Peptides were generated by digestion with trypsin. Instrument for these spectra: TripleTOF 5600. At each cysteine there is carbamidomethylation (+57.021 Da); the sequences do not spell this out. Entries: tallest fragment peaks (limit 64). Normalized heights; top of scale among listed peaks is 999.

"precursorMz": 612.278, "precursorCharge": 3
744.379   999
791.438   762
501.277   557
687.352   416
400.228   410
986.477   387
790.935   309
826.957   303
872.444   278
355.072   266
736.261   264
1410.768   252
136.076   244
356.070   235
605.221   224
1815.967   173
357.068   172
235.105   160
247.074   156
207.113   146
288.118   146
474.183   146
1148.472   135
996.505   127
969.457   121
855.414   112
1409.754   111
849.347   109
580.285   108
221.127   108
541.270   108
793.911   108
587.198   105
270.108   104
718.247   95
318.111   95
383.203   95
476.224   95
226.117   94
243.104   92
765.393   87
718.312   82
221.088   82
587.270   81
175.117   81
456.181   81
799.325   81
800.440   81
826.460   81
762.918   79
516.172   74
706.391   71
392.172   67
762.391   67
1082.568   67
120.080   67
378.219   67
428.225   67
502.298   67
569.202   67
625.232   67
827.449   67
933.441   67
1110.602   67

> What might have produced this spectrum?
* MDASEAMINQGWTPQR - confident

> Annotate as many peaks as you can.
* 175.117 = y1+
* 400.228 = y3+
* 501.277 = y4+
* 687.352 = y5+
* 744.379 = y6+
* 872.444 = y7+
* 986.477 = y8+
* 247.074 = b2+
* 318.111 = b3+
* 605.221 = b6+
* 736.261 = b7+
* 849.347 = b8+
* 1148.472 = b11+
* 383.203 = y3-NH3+
* 855.414 = y7-NH3+
* 969.457 = y8-NH3+
* 516.172 = b5-H2O+
* 718.247 = b7-H2O+
* 226.117 = int. PQ
* 270.108 = int. ASE-H2O
* 288.118 = int. ASE

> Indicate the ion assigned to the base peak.
The peak at m/z 744.379 belongs to y6+, i.e. the last 6 residues (GWTPQR), charge 1+.

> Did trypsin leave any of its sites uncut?
Zero.

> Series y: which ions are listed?
y1, y3, y4, y5, y6, y7 and y8.

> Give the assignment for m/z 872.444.
That's y7+ at m/z 872.444, in other words the last 7 residues (QGWTPQR), charge 1+.